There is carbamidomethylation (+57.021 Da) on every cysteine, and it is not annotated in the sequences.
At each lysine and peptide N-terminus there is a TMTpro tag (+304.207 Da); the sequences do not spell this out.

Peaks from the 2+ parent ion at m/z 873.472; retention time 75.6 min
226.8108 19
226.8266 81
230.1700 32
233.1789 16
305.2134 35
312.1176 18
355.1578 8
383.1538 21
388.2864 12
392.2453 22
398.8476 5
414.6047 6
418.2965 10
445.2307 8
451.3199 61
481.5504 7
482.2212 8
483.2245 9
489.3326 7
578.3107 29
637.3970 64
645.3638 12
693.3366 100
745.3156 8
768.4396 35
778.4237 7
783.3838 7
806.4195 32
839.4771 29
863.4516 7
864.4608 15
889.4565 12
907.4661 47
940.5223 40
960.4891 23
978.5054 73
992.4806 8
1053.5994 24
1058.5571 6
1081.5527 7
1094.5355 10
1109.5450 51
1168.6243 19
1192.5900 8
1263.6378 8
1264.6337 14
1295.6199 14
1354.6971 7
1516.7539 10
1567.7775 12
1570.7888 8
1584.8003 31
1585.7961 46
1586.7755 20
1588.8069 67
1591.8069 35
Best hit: SADDITAMWK [0.99]
Modifications: only the fixed ones; Bonds covered: 8 of 9; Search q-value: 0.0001; Neutral mass: 1744.929 Da
Ions assigned: cleaved tag 305.2134, b1 392.2453, y1 451.3199, b3 578.3107, y2 637.3970, b4 693.3366, y3 768.4396, a5 778.4237, b5 806.4195, y4 839.4771, prec-H2O++ 864.4608, b6-H2O 889.4565, b6 907.4661, y5 940.5223, b7-H2O 960.4891, b7 978.5054, y6 1053.5994, a8 1081.5527, b8 1109.5450, y7 1168.6243, b9 1295.6199, y9 1354.6971

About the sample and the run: Protease used: trypsin. Acquired on Orbitrap Fusion Lumos.